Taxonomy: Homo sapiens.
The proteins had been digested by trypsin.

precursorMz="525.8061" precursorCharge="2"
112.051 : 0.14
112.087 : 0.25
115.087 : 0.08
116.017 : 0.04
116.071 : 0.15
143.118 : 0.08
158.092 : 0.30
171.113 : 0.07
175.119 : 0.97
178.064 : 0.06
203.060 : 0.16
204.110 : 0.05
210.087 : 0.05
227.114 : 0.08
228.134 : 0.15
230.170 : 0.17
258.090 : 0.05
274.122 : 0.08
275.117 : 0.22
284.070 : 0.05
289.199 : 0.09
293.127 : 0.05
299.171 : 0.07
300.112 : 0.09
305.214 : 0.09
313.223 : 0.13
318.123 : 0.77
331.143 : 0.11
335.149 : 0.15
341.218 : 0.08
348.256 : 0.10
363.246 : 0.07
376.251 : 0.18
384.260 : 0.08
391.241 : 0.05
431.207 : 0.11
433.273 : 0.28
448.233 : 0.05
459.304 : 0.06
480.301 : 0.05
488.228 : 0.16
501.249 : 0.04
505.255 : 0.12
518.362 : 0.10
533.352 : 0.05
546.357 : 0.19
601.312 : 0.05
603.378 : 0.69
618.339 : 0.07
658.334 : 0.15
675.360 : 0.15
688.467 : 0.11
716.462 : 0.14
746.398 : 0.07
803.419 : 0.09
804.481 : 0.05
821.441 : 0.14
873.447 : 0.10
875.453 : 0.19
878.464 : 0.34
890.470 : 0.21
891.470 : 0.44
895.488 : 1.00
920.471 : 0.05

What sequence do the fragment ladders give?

The precursor appears at m/z 525.8061 with charge 2+; its neutral mass is 1049.598 Da.

Take water plus a proton (19.018) as the start and read the y series from the C-terminus:
y1 175.119: +156.101 = R
y2 335.149: +160.030 = C(+57.02)
y3 448.233: +113.084 = L/I
y4 505.255: +57.022 = G
y5 618.339: +113.084 = L/I
y6 675.360: +57.021 = G
Delta (MH+ - last y): 375.24 = A with the terminal +304.21

With a proton (1.007) as the starting point, the b ladder from the N-terminus reads:
b1 376.251: +375.244 = A with the terminal +304.21
b2 433.273: +57.022 = G
b3 546.357: +113.084 = L/I
b4 603.378: +57.021 = G
b5 716.462: +113.084 = L/I
(MH+ - H2O) less the final b ion: 316.13 = a mass that would fit C(+57.02) + R

Spectrum assigned to [+304.2071]-AGLGLC[+57.0215]R (calc. 1049.598 Da). Note that the steps do not separate L from I.

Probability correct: 99%
Ion assignments: 112.087 -> imm. R-NH3, 143.118 -> internal GL-CO, 158.092 -> y1-NH3+, 171.113 -> internal GL, 175.119 -> y1+, 228.134 -> internal GLG, 274.122 -> internal LC[+57.0215], 305.214 -> intact tag, 318.123 -> y2-NH3+, 331.143 -> internal GLC[+57.0215], 335.149 -> y2+, 341.218 -> internal GLGL, 348.256 -> a1+, 376.251 -> b1+, 431.207 -> y3-NH3+, 433.273 -> b2+, 448.233 -> y3+, 488.228 -> y4-NH3+, 505.255 -> y4+, 518.362 -> a3+, 546.357 -> b3+, 601.312 -> y5-NH3+, 603.378 -> b4+, 618.339 -> y5+, 658.334 -> y6-NH3+, 675.360 -> y6+, 688.467 -> a5+, 716.462 -> b5+